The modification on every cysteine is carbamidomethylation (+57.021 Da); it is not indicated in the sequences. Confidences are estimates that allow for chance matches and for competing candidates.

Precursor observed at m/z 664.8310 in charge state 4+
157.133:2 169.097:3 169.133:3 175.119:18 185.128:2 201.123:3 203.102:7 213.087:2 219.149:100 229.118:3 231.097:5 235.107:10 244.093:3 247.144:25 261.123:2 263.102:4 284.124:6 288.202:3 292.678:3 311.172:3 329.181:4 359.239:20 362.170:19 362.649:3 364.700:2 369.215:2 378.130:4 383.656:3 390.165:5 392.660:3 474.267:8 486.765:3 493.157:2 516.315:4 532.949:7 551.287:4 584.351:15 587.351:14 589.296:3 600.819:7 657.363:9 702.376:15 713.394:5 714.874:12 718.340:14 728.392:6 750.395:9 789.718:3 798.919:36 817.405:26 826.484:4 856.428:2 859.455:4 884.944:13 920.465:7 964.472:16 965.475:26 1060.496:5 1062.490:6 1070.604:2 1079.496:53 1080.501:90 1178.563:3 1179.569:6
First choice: KAEPYEVAGDPADIVEAEAQRLER - probable
PTMs: none | Error: -7.2 ppm | Backbone bonds with an ion: 14 of 23 | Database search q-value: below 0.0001 | Neutral mass: 2655.295 Da | Residues whose order the peaks leave open: K1-E3, P4-Y5, A17-E23
Annotation: 175.119 is y1, 486.765 is y8++, 551.287 is y9++, 600.819 is y10++, 657.363 is y11++, 714.874 is y12++, 750.395 is y13++, 798.919 is y14++, 532.949 is y14+++, 856.428 is y15++, 884.944 is y16++, 920.465 is y17++, 329.181 is b3, 589.296 is b5, 718.340 is b6, 817.405 is b7, 1060.496 is b10, 311.172 is b3-H2O, 244.093 is internal AGD, 284.124 is internal DPA, 390.165 is internal EPY
Probable co-eluting peptide: FVDFDDLDALR [z=2] - 247.144 is b2, 288.202 is y2, 359.239 is y3, 362.170 is b3, 474.267 is y4, 587.351 is y5, 702.376 is y6, 964.472 is y8, 1079.496 is y9, 1178.563 is y10

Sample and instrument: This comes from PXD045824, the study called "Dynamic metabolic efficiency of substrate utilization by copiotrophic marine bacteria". Species listed for the study: Alteromonas macleodii and Ruegeria pomeroyi DSS-3. Sample conditions: strain: DSS-3; material: cells; medium: acetate. The digesting enzyme was trypsin. The instrument was Orbitrap Fusion.